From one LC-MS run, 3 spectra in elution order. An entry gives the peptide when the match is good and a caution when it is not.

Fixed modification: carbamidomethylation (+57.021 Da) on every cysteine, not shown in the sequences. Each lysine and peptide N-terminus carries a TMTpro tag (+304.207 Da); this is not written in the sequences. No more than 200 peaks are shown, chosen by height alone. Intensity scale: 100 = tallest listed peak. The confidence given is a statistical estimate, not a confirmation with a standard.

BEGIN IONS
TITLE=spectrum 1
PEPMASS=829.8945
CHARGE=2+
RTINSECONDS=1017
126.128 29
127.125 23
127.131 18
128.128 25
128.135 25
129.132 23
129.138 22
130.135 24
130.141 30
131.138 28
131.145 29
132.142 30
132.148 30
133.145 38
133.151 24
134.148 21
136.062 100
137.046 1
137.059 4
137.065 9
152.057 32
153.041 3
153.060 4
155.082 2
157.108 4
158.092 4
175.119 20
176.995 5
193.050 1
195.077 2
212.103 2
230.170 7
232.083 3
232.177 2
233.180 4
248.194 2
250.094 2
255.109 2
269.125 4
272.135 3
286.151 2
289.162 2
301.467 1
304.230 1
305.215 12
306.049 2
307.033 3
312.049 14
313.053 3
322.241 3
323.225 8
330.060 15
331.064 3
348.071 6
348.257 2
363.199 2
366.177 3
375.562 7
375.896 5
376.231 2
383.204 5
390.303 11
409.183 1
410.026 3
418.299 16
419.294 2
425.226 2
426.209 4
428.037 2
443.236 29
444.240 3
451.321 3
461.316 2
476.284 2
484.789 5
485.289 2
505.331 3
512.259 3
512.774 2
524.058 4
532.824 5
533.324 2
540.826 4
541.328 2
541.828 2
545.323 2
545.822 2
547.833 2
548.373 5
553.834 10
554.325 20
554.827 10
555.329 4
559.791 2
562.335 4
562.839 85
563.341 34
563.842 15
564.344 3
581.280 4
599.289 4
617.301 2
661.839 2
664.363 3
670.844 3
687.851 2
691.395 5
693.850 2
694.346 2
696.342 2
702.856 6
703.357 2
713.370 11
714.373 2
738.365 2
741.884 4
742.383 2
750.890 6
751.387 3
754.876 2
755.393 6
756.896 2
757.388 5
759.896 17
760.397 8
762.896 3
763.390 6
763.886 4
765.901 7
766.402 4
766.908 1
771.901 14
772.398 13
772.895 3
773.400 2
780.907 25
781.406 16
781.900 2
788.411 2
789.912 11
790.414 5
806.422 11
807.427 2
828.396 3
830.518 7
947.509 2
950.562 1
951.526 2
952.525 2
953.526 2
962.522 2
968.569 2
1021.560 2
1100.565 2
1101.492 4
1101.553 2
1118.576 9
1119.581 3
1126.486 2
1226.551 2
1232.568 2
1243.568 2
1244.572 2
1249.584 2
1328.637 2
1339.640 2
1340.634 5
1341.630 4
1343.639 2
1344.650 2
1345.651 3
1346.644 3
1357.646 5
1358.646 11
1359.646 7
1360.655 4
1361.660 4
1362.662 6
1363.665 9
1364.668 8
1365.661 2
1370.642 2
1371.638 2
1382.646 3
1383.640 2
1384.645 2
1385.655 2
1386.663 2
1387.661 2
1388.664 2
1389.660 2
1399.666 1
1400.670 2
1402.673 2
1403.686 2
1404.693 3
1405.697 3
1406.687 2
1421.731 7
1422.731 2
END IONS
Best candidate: ISGEDRSS[+79.9663]PGNR, probability 0.95
Chemical formula: C57[13C]7H109N20[15N]2O27P
Taxon: Mus musculus
Order not shown by the fragments: G3-E4, S7-S8, P9-G10
Annotated peaks:
- 133.145: reporter ion
- 132.148: reporter ion
- 132.142: reporter ion
- 130.141: reporter ion
- 131.145: reporter ion
- 126.128: reporter ion
- 443.236: y4
- 131.138: reporter ion
- 128.128: reporter ion
- 128.135: reporter ion
- 780.907: parent-H3PO4^2
- 130.135: reporter ion
- 133.151: reporter ion
- 129.132: reporter ion
- 127.125: reporter ion
- 129.138: reporter ion
- 134.148: reporter ion
- 175.119: y1
- 127.131: reporter ion
- 418.299: b1
- 781.406: parent-H3PO4^2 13C
- 305.215: tag ion
- 806.422: b5
- 390.303: a1
- 1118.576: b8-H3PO4
- 755.393: y7-H3PO4
- 691.395: b4
- 599.289: y6-H3PO4
- 426.209: y4-NH3
- 158.092: y1-NH3
- 269.125: internal-PGN
- 157.108: y1-H2O
- 444.240: y4 13C
- 512.259: y5-H3PO4
- 505.331: b2
- 1119.581: b8-H3PO4 13C
- 272.135: y2-NH3
- 425.226: y4-H2O
- 693.850: b11-H3PO4^2
- 807.427: b5 13C
- 788.411: b5-H2O
- 694.346: b11-H3PO4^2 13C
- 559.791: b8-H3PO4^2
- 962.522: b6
- 289.162: y2

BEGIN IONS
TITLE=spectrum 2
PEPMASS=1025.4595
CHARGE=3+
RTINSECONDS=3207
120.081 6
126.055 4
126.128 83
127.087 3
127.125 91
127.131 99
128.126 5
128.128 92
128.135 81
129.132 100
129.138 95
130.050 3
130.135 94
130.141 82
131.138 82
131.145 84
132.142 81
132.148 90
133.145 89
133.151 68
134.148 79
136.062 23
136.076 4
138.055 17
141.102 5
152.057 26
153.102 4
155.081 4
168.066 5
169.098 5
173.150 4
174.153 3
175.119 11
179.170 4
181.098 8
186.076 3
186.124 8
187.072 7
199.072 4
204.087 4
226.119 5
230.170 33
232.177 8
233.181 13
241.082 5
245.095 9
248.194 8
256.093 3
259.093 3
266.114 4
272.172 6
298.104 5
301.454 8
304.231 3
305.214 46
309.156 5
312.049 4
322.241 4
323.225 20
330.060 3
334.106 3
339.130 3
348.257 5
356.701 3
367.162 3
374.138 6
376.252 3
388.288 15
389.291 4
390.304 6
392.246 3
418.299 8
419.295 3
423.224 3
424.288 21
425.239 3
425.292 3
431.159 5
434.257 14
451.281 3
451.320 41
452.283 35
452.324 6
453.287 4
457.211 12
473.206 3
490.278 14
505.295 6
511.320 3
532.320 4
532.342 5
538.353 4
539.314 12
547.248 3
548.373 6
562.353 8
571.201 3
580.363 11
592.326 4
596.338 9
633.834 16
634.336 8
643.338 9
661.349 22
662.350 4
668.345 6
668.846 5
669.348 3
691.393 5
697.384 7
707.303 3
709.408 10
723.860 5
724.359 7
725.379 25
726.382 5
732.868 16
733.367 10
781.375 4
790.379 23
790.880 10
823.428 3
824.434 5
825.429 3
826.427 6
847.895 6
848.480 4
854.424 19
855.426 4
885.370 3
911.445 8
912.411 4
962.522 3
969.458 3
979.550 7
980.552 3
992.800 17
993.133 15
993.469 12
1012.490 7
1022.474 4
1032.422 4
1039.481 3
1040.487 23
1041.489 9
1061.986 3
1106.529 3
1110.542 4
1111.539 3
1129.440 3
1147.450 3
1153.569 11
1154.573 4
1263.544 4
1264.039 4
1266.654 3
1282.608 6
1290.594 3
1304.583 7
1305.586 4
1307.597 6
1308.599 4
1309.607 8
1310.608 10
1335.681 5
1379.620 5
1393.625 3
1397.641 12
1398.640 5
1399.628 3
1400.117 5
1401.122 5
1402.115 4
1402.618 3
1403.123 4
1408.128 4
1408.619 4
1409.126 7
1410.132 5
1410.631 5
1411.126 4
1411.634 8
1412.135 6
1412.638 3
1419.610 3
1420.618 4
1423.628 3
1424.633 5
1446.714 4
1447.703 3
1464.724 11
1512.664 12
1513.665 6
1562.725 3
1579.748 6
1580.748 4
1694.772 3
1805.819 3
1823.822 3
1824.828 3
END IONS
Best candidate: FSGEEGEIEDDES[+79.9663]GTENREEK, probability 0.90; or FSGEEGEIEDDESGT[+79.9663]ENREEK, probability 0.10
Same sequence; the site is what is uncertain.
Chemical formula: C111[13C]14H195N28[15N]4O55P
Taxon: Mus musculus
Order not shown by the fragments: E12-S13, G14-E16, N17-R18
Annotated peaks (top candidate):
- 129.132: reporter ion
- 127.131: reporter ion
- 129.138: reporter ion
- 130.135: reporter ion
- 128.128: reporter ion
- 127.125: reporter ion
- 132.148: reporter ion
- 133.145: reporter ion
- 131.145: reporter ion
- 126.128: reporter ion
- 130.141: reporter ion
- 131.138: reporter ion
- 128.135: reporter ion
- 132.142: reporter ion
- 134.148: reporter ion
- 133.151: reporter ion
- 305.214: tag ion
- 451.320: y1
- 452.283: b1
- 725.379: b4
- 790.379: y11-H3PO4^2
- 1040.487: b7
- 424.288: a1
- 854.424: b5
- 992.800: parent-H3PO4^3
- 633.834: y8^2
- 732.868: y10-H3PO4^2
- 993.133: parent-H3PO4^3 13C
- 490.278: y5^2
- 993.469: parent-H3PO4^3 13C2
- 1512.664: b11
- 539.314: b2
- 1397.641: b10
- 1153.569: b8
- 580.363: y2
- 1464.724: y10-H3PO4
- 709.408: y3
- 790.880: y11-H3PO4^2 13C
- 733.367: y10-H3PO4^2 13C
- 1041.489: b7 13C
- 596.338: b3
- 911.445: b6
- 634.336: y8^2 13C
- 562.353: y2-H2O
- 187.072: internal-GE
- 697.384: a4
- 1012.490: a7
- 979.550: y5
- 120.081: imm. F
- 668.345: y9-H3PO4^2
- 1579.748: y11-H3PO4
- 1282.608: b9
- 452.324: y1 13C
- 1513.665: b11 13C
- 826.427: a5
- 847.895: y12-H3PO4^2
- 668.846: y9-H3PO4^2 13C
- 1398.640: b10 13C
- 726.382: b4 13C
- 1335.681: y9-H3PO4
- 1379.620: b10-H2O
- 241.082: internal-EE-H2O
- 128.126: reporter ion
- 691.393: y3-H2O
- 912.411: y13-H3PO4^2
- 1154.573: b8 13C
- 848.480: y4-NH3
- 1022.474: b7-H2O
- 1264.039: b20-H3PO4^2 13C
- 1580.748: y11-H3PO4 13C
- 453.287: b1 13C
- 1263.544: b20-H3PO4^2
- 855.426: b5 13C
- 1823.822: y13-H3PO4
- 1694.772: y12-H3PO4
- 511.320: a2
- 259.093: internal-EE
- 1061.986: y16-H3PO4^2
- 980.552: y5 13C
- 962.522: y5-NH3
- 1266.654: y8
- 425.292: a1 13C
- 669.348: y9-H3PO4^2 13C2
- 1824.828: y13-H3PO4 13C

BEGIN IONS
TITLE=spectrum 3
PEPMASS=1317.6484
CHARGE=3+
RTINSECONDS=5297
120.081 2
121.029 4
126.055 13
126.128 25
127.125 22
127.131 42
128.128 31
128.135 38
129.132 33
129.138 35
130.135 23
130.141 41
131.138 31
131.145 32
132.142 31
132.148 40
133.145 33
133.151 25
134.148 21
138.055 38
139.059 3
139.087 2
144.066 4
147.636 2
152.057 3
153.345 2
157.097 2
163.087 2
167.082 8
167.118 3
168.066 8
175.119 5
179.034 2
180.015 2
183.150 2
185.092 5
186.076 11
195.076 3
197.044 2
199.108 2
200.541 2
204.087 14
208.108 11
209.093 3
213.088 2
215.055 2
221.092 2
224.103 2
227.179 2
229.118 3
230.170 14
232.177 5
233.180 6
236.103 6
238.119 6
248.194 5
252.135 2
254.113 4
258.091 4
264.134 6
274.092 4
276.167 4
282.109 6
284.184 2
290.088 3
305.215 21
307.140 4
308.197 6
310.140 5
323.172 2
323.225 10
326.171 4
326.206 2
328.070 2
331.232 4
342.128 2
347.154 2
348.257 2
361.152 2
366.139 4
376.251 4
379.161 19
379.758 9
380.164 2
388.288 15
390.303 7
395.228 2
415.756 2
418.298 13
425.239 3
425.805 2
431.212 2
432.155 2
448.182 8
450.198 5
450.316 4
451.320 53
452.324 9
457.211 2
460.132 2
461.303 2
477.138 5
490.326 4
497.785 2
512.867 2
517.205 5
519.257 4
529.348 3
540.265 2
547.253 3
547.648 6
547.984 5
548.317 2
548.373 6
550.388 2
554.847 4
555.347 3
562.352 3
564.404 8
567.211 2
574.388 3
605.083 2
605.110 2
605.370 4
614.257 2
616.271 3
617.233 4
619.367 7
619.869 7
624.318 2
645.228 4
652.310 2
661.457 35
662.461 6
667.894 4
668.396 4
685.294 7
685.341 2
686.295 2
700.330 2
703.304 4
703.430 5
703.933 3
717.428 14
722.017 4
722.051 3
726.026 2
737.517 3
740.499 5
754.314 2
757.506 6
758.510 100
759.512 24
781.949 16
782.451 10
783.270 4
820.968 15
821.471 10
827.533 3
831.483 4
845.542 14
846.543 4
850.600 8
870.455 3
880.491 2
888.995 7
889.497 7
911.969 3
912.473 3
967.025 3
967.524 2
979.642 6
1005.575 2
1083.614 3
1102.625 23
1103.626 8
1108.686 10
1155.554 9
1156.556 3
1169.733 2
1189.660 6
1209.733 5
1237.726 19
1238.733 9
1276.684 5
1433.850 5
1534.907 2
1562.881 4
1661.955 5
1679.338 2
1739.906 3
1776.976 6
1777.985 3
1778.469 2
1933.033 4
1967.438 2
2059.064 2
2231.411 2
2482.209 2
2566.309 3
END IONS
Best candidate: IKEEEPVEVDSS[+79.9663]PPDS[+79.9663]PASSPCSPPLK, probability 0.80; or IKEEEPVEVDS[+79.9663]SPPDS[+79.9663]PASSPCSPPLK, probability 0.15
Same sequence; the site is what is uncertain.
Annotated peaks (top candidate):
- 758.510: y4
- 451.320: y1
- 127.131: reporter ion
- 130.141: reporter ion
- 132.148: reporter ion
- 128.135: reporter ion
- 129.138: reporter ion
- 661.457: y3
- 129.132: reporter ion
- 133.145: reporter ion
- 131.145: reporter ion
- 132.142: reporter ion
- 131.138: reporter ion
- 128.128: reporter ion
- 126.128: reporter ion
- 133.151: reporter ion
- 759.512: y4 13C
- 130.135: reporter ion
- 1102.625: y7
- 127.125: reporter ion
- 305.215: tag ion
- 134.148: reporter ion
- 1237.726: b5
- 781.949: b8^2
- 845.542: y5
- 717.428: b7^2
- 418.298: b1
- 1108.686: b4
- 782.451: b8^2 13C
- 1238.733: b5 13C
- 452.324: y1 13C
- 379.758: y4^2
- 850.600: b2
- 1103.626: y7 13C
- 564.404: y2
- 167.082: internal-SP-H2O
- 619.367: b5^2
- 888.995: b10^2
- 619.869: b5^2 13C
- 889.497: b10^2 13C
- 390.303: a1
- 1189.660: y8
- 1776.976: b10
- 979.642: b3
- 662.461: y3 13C
- 308.197: internal-PPL
- 1276.684: y9
- 477.138: internal-S[+79.9663]PPD
- 185.092: internal-SP
- 310.140: internal-PPD
- 1209.733: a5
- 1433.850: b7
- 740.499: y4-H2O
- 1661.955: b9
- 258.091: internal-PC
- 1562.881: b8
- 490.326: b3^2
- 668.396: b6^2 13C
- 846.543: y5 13C
- 667.894: b6^2
- 554.847: b4^2
- 645.228: internal-PPDS[+79.9663]PA
- 831.483: b9^2
- 326.171: internal-EPV
- 331.232: y3^2
- 1933.033: b12-H3PO4
- 425.239: internal-PVEV
- 827.533: y5-H2O
- 911.969: y15-H3PO4^2
- 912.473: y15-H3PO4^2 13C
- 555.347: b4^2 13C
- 562.352: internal-KE
- 967.025: b12-H3PO4^2
- 1777.985: b10 13C
- 229.118: internal-VE
- 652.310: internal-PCSPPL
- 880.491: b10-NH3^2
- 213.088: internal-PD
- 1005.575: y6
- 157.097: internal-SP-CO
- 432.155: internal-SSPC
- 967.524: b12-H3PO4^2 13C
- 540.265: internal-PVEVD
- 425.805: b2^2
- 395.228: internal-SPPL

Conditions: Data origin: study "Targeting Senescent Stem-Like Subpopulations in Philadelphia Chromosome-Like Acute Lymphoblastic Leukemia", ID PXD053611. The specimen is from Mus musculus. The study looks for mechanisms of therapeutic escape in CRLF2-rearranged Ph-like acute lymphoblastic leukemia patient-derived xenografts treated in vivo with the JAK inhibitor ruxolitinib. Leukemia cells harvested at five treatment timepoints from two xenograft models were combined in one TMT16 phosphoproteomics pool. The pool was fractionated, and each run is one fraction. The sample: run type: fraction series; material: leukemia cells from xenograft; health: CRLF2-rearranged Ph-like B-cell acute lymphoblastic leukemia; treatment: ruxolitinib in vivo; extract: TiO2 phosphopeptide enrichment; mixed channels: ruxolitinib 0, 3, 7, 28, 56 days in two xenograft models; fraction: 19. The protease here was trypsin. Instrument: Q Exactive HF; fragmentation: HCD.